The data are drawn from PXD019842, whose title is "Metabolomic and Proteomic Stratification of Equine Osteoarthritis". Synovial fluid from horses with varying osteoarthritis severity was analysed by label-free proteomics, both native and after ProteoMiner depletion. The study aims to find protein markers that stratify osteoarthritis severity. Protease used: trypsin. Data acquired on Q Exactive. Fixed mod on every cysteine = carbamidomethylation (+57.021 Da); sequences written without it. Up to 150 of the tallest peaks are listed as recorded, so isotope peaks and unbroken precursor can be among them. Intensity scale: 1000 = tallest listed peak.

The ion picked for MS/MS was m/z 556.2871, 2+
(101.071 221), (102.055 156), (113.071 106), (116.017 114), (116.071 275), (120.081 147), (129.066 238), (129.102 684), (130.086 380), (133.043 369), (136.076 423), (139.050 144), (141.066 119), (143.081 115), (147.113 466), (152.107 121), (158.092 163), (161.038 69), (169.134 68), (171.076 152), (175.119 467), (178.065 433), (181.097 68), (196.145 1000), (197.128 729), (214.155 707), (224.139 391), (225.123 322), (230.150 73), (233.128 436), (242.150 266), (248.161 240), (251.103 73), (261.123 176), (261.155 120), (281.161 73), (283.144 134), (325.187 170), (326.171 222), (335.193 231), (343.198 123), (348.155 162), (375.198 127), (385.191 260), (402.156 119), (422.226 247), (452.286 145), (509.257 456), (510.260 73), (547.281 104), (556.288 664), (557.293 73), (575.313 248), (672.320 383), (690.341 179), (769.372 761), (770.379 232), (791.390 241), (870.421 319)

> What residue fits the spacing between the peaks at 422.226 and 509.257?
The gap equals 87.031 and corresponds to serine (S), which has a residue mass of 87.032.

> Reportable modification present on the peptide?
Nope.

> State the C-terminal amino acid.
K, that is, lysine.

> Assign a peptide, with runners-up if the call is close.
QLTPYSSSTK
Estimated confidence: secure

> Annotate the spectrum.
y1+ at 147.113; y2+ at 248.161; y3+ at 335.193; y4+ at 422.226; y5+ at 509.257; y6+ at 672.320; y7+ at 769.372; y7++ at 385.191; y8+ at 870.421; b2+ at 242.150; b3+ at 343.198; b6+ at 690.341; y1-H2O+ at 129.102; y1-NH3+ at 130.086; y2-H2O+ at 230.150; b2-H2O+ at 224.139; b2-NH3+ at 225.123; b3-H2O+ at 325.187; b3-NH3+ at 326.171; a1+ at 101.071; a2+ at 214.155; parent-H2O++ at 547.281; parent++ at 556.288; internal-PY-CO at 233.128; internal-YS at 251.103; internal-PY at 261.123; internal-PYS at 348.155; immonium Y at 136.076; y5+ isotope at 510.260; y7+ isotope at 770.379

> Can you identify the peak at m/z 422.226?
m/z 422.226, ion y4+, the last 4 residues (SSTK), charge 1+.

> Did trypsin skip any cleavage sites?
No.